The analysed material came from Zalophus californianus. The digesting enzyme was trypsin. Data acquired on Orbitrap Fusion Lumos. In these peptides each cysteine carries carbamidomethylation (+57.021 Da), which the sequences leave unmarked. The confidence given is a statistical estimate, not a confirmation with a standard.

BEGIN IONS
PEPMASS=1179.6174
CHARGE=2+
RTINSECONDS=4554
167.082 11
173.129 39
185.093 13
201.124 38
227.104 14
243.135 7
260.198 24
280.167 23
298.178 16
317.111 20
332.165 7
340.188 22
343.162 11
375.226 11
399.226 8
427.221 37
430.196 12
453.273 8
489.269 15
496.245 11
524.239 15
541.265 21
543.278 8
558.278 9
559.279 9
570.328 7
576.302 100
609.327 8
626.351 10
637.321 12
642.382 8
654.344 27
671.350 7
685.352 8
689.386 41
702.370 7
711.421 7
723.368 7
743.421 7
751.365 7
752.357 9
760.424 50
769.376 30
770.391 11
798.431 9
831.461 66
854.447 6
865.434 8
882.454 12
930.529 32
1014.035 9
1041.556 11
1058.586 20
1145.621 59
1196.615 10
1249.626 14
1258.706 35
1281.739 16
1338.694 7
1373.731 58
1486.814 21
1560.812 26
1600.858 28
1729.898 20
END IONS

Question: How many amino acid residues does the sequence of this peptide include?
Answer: A total of 22 residues.

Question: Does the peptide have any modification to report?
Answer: No modifications to list.

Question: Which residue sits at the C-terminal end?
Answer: Lysine, symbol K.

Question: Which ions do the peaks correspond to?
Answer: 260.198 (y2 +LK), 375.226 (y3 +D), 489.269 (y4 +N), 576.302 (y5 +S), 689.386 (y6 +I), 760.424 (y7 +A), 831.461 (y8 +A), 930.529 (y9 +V), 1058.586 (y10 +Q), 1145.621 (y11 +S), 1258.706 (y12 +L), 1373.731 (y13 +D), 1486.814 (y14 +L), 1600.858 (y15 +N), 1729.898 (y16 +E), 1014.035 (y19++ +PSL), 201.124 (b2 +SL), 332.165 (b3 +M), 559.279 (y5-NH3), 1041.556 (y10-NH3), 173.129 (a2), 167.082 (int. PS-H2O), 185.093 (int. PS), 243.135 (int. LE), 280.167 (int. PSL-H2O), 298.178 (int. PSL), 317.111 (int. SND), 343.162 (int. NLD), 427.221 (int. PSLE), 430.196 (int. ISND), 541.265 (int. PSLEN), 654.344 (int. PSLENL)

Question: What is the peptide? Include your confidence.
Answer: {"SLMPSLENLDLSQVAAISNDLK": "99%"}